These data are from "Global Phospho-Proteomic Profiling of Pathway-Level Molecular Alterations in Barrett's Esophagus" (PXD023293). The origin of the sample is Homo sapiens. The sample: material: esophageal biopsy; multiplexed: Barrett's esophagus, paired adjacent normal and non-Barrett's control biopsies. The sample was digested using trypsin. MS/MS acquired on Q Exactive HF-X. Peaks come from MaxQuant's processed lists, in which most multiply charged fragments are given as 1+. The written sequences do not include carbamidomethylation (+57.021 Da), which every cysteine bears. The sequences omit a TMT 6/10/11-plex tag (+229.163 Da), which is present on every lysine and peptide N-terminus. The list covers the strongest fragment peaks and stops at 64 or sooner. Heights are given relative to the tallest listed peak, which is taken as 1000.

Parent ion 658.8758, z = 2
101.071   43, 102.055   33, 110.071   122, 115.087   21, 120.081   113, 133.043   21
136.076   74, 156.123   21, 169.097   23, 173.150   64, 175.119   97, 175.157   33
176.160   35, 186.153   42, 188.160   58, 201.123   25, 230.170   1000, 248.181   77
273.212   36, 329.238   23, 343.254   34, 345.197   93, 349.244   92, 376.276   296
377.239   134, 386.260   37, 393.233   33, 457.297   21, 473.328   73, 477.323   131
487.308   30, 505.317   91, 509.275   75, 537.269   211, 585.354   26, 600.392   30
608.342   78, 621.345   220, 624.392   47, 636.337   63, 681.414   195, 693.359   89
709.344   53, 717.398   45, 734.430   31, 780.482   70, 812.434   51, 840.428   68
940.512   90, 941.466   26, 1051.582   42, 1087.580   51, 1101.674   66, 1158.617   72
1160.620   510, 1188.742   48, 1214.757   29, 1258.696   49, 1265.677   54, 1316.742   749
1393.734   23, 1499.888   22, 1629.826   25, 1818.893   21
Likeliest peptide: FCVGFTK
Assignment confidence: confident
Alternatives: none close
Modified residues: only the fixed ones | Elemental formula: C56[13C]8H99N11[15N]2O14S | Precursor error: +0.5 ppm | Cleavages seen: 6 of 6 | Protein: Small ribosomal subunit protein eS1 (RPS3A, P61247) | Position in protein: 138-144 | Organism: Homo sapiens | Precursor neutral mass: 1315.737 Da | Residues whose order the peaks leave open: none
Peak identities:
imm F: 120.081
imm C(cam): 133.043
cleaved tag: 230.170
a1: 349.244
y1: 376.276
b1: 377.239
y2: 477.323
a2: 509.275
b2: 537.269
a3: 608.342
y3: 624.392
b3: 636.337
y4: 681.414
b4: 693.359
y5: 780.482
a5: 812.434
b5: 840.428
y6: 940.512
p: 1316.742